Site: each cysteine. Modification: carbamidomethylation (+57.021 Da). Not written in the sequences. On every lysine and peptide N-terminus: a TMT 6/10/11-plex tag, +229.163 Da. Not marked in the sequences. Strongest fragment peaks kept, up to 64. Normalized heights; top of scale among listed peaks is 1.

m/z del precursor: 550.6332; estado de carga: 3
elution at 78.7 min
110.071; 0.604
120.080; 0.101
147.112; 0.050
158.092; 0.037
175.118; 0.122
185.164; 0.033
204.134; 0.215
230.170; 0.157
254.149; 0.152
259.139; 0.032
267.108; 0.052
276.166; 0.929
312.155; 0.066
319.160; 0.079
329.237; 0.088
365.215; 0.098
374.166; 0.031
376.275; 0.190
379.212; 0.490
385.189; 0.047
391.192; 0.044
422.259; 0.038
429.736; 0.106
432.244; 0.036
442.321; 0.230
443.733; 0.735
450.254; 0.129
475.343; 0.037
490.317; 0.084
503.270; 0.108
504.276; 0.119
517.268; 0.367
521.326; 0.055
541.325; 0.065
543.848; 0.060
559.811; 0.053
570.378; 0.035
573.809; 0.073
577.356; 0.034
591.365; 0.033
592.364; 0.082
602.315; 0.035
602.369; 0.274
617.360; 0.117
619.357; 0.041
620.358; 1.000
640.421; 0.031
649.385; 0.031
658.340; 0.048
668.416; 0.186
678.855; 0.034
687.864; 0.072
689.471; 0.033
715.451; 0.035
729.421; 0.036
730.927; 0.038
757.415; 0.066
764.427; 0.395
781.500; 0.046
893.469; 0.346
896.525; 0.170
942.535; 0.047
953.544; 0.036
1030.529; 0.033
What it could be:
* GYVAHEFILDTR | 0.99
Modifications: only the fixed ones; Elemental formula: C73[13C]4H117N18[15N]O21; Precursor error: +0.1 ppm; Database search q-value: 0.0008; Protein: Glycine cleavage system P protein (GLDC, A0ABI7X759); Location: 856-867
What each peak is:
110.071; 0.604 "imm H"
120.080; 0.101 "imm F"
147.112; 0.050 "?"
158.092; 0.037 "y1-NH3+"
175.118; 0.122 "y1+"
185.164; 0.033 "?"
204.134; 0.215 "?"
230.170; 0.157 "intact tag"
254.149; 0.152 "?"
259.139; 0.032 "y2-NH3+"
267.108; 0.052 "internal HE"
276.166; 0.929 "y2+"
312.155; 0.066 "?"
319.160; 0.079 "?"
329.237; 0.088 "?"
365.215; 0.098 "?"
374.166; 0.031 "y3-NH3+"
376.275; 0.190 "?"
379.212; 0.490 "b5++"
385.189; 0.047 "?"
391.192; 0.044 "y3+"
422.259; 0.038 "a2+"
429.736; 0.106 "?"
432.244; 0.036 "b2-H2O+"
442.321; 0.230 "?"
443.733; 0.735 "b6++"
450.254; 0.129 "b2+"
475.343; 0.037 "?"
490.317; 0.084 "?"
503.270; 0.108 "?"
504.276; 0.119 "y4+"
517.268; 0.367 "b7++"
521.326; 0.055 "a3+"
541.325; 0.065 "?"
543.848; 0.060 "?"
559.811; 0.053 "?"
570.378; 0.035 "?"
573.809; 0.073 "b8++"
577.356; 0.034 "?"
591.365; 0.033 "?"
592.364; 0.082 "a4+"
602.315; 0.035 "?"
602.369; 0.274 "?"
617.360; 0.117 "y5+"
619.357; 0.041 "?"
620.358; 1.000 "b4+"
640.421; 0.031 "?"
649.385; 0.031 "?"
658.340; 0.048 "?"
668.416; 0.186 "?"
678.855; 0.034 "b10-H2O++"
687.864; 0.072 "b10++"
689.471; 0.033 "?"
715.451; 0.035 "?"
729.421; 0.036 "a5+"
730.927; 0.038 "?"
757.415; 0.066 "b5+"
764.427; 0.395 "y6+"
781.500; 0.046 "?"
893.469; 0.346 "y7+"
896.525; 0.170 "?"
942.535; 0.047 "?"
953.544; 0.036 "?"
1030.529; 0.033 "y8+"

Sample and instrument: Origin (species): Felis catus. Conditions of this sample: material: kidney cortex. Digestion enzyme: trypsin. Spectra were acquired on Orbitrap Fusion Lumos.